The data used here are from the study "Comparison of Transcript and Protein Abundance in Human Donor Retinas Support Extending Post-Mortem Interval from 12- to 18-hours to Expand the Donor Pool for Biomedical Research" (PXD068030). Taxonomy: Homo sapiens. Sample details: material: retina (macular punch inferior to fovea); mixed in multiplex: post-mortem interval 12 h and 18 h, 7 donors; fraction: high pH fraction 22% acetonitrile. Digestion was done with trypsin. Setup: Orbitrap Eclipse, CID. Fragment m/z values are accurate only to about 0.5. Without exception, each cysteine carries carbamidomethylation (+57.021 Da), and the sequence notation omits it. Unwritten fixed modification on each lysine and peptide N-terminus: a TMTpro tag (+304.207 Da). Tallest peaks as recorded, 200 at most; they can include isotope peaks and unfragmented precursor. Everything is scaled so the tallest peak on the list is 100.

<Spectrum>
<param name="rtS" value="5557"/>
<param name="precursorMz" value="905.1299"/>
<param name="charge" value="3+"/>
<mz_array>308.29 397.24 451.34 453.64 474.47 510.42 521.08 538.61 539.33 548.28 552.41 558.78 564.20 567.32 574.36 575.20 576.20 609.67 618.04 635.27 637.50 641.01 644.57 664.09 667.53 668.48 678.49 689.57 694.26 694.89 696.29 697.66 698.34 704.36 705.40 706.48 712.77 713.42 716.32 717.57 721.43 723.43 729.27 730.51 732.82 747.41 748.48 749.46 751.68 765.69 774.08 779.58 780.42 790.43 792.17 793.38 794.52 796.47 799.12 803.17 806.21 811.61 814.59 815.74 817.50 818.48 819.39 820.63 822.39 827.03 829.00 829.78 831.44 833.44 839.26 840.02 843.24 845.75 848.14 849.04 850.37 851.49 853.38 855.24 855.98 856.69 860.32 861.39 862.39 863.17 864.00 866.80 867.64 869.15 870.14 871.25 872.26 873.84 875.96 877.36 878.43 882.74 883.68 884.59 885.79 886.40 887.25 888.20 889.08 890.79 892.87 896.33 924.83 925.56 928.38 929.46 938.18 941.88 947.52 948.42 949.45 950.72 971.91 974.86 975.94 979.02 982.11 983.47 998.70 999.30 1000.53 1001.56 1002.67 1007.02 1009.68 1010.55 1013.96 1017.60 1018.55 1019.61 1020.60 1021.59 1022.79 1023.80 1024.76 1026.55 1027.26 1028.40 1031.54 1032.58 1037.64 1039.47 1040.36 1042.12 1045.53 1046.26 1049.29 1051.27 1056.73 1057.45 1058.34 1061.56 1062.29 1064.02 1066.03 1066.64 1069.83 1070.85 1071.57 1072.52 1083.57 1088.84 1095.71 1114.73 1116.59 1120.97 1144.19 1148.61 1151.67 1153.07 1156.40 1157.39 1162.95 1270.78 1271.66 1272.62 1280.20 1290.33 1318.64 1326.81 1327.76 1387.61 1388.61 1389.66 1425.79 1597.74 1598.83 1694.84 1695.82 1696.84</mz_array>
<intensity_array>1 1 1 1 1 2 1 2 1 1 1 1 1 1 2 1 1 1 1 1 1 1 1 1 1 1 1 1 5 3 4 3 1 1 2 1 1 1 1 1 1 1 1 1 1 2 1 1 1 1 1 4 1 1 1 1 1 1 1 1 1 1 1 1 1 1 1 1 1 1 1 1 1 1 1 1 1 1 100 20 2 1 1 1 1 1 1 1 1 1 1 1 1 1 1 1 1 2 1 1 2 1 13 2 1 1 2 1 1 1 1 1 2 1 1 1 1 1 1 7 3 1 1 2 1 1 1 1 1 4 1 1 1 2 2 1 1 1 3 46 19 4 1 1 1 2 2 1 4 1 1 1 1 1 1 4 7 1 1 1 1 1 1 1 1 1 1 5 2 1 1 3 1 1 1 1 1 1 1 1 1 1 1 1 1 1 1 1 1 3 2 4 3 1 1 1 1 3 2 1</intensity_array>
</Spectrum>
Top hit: DFEPLLPPLPDNIPESEEAMR, 0.90
Calculated mass: 2712.3641 Da; Explained intensity: 51%; Bonds covered: 4 of 20; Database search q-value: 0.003; Measured neutral mass: 2712.368 Da
Peak labels: 510.42 b6(2+), 694.26 y12(2+), 696.29 b3, 848.14 y15(2+), 883.68 b13(2+), 948.42 y8, 949.45 y8 iso1, 1019.61 b6, 1020.60 b6 iso1, 1326.81 b9, 1327.76 b9 iso1, 1387.61 y12, 1388.61 y12 iso1, 1694.84 y15, 1695.82 y15 iso1